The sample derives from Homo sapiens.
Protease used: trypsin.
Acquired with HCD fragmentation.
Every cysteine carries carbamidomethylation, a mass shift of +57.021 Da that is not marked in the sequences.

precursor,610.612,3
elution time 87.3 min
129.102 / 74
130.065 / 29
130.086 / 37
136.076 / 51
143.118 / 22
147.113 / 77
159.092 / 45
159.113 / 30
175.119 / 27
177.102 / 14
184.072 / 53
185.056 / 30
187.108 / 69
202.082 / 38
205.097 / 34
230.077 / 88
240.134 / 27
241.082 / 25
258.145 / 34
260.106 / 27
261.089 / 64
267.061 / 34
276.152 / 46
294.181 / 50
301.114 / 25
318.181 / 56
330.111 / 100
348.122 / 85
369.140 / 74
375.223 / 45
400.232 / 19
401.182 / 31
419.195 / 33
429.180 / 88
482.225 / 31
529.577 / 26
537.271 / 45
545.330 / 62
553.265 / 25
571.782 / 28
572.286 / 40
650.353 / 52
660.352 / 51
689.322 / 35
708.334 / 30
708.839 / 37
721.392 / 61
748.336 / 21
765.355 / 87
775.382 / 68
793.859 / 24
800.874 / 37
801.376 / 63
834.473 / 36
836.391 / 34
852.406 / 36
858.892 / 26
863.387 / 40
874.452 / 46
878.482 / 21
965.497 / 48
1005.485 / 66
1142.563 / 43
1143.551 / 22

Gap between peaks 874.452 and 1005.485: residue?
The peaks are 131.033 apart, matching methionine (M) with residue mass 131.040.

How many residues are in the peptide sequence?
It contains 16 residues.

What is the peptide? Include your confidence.
1. NDANCIHMVDN[+0.9840]GIVEK (99%)

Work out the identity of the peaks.
* 230.077 = b2
* 765.355 = y13++
* 147.113 = y1
* 129.102 = y1-H2O
* 775.382 = y7
* 1005.485 = y9
* 801.376 = y14++ 13C
* 545.330 = y5
* 660.352 = y6
* 874.452 = y8
* 276.152 = y2
* 375.223 = y3
* 1142.563 = y10
* 572.286 = y10++ 13C
* 202.082 = a2
* 708.839 = y12++ 13C
* 130.086 = y1-NH3
* 800.874 = y14++
* 258.145 = y2-H2O
* 708.334 = y12++
* 571.782 = y10++
* 301.114 = b3

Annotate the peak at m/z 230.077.
The peak at m/z 230.077 belongs to b2, i.e. the first 2 residues (ND), charge 1+.